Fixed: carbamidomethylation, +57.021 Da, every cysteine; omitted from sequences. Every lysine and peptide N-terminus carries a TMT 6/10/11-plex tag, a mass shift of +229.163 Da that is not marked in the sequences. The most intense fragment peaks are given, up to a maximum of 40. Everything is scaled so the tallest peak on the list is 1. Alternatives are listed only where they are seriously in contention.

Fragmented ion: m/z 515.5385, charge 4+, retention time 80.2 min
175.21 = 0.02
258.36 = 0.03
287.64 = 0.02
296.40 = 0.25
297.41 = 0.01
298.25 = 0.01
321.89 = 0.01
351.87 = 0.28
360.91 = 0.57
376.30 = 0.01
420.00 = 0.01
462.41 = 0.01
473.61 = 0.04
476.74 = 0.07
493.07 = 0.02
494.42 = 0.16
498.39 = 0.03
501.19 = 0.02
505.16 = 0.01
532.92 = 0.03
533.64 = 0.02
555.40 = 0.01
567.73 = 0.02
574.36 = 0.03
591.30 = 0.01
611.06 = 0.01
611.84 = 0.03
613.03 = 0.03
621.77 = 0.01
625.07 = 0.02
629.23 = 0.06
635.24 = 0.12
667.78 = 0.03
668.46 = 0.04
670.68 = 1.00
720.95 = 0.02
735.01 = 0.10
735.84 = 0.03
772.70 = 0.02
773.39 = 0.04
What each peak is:
494.42  y3 +YRR
296.40  y4++ +P
360.91  y5++ +E
667.78  y10++
258.36  b2++ +ER
532.92  b7++
613.03  b8++ +C
670.68  b9++ +D
735.01  b10++ +E
574.36  y4-NH3
351.87  y5-H2O++
Candidates:
1. ERPILILCDEPYRR, 0.99
Modifications: only the fixed ones
Elemental formula: C88[13C]4H152N25[15N]O25S
Share of listed intensity explained: 77%
Bonds covered: 7 of 13
Neutral mass: 2058.125 Da
Stretches of unproven order: E1-R2, P3-I4, Y12-R14

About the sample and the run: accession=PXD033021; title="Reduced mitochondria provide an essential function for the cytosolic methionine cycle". The origin of the sample is Paratrimastix pyriformis. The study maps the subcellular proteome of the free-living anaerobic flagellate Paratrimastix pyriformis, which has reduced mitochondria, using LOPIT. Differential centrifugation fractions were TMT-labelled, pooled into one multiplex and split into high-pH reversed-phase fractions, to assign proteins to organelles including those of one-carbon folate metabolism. Conditions of this sample: material: cells; tmt channels: differential centrifugation subcellular fractions (LOPIT). Enzymatic digestion was performed using trypsin. The mass spectrometer used was Orbitrap Fusion, with CID as the fragmentation method. MS2 resolution: low (0.5 m/z tolerance).